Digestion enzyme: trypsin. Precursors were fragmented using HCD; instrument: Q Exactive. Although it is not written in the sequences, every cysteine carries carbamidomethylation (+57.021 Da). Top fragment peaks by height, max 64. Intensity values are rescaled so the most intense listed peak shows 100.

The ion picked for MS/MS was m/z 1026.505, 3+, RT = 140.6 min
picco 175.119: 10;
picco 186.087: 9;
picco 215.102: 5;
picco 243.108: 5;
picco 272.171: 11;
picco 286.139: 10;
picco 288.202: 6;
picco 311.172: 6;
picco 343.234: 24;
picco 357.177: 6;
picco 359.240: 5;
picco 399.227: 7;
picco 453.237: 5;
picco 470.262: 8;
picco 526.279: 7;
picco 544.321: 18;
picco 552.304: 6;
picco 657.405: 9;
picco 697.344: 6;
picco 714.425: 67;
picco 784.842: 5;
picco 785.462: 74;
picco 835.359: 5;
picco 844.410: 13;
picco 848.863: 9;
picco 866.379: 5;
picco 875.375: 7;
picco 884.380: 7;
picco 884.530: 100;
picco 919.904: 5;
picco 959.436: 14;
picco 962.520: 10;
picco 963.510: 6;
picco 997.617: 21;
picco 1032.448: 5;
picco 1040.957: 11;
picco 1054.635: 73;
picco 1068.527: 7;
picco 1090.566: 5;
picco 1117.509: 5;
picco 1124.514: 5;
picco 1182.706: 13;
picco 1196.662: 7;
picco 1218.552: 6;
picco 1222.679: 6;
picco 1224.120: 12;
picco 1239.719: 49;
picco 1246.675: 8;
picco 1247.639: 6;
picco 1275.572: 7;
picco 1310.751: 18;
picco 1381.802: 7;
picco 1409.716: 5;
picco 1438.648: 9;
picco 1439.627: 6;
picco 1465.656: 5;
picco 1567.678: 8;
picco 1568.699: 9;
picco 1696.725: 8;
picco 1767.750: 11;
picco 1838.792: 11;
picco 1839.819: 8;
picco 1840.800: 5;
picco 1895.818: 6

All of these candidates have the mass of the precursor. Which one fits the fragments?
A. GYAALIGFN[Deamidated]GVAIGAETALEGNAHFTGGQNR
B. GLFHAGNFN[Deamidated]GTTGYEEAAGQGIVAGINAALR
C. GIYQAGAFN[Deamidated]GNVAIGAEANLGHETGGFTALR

B

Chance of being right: 0.99
Identified fragments:
884.530  y_9
785.462  y_8
1054.635  y_11
714.425  y_7
1239.719  y_13
997.617  y_10
1310.751  y_14
544.321  y_5
959.436  b_9
1182.706  y_12
844.410  b_8
1838.792  b_18
1040.957  b_21^2
1767.750  b_17
175.119  y_1
848.863  b_16^2
657.405  y_6
186.087  GQ internal
1438.648  b_14
1696.725  b_16
1567.678  b_15
526.279  b_5
1381.802  y_15
875.375  b_17-H2O^2
1275.572  b_13
884.380  b_17^2
697.344  b_7
1222.679  y_13-NH3
288.202  y_2
1218.552  b_12
1895.818  b_19
919.904  b_18^2
1117.509  b_11
243.108  AGN internal
1032.448  b_21-NH3^2
359.240  y_3